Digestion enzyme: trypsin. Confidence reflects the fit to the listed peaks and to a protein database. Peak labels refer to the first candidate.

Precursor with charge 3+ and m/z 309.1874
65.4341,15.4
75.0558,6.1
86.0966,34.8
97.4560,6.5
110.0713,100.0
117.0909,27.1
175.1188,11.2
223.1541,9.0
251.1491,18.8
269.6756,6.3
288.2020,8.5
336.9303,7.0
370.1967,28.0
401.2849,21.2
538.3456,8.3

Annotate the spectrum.
mz,ion
86.10,Imm-L/I
110.07,Imm-H
175.12,y1
223.15,a2
251.15,b2
269.68,y4++
288.20,y2
370.20,b3-H2O
401.28,y3
538.35,y4

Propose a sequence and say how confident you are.
HLHHLLR
Match confidence: 0.99
Could also be: none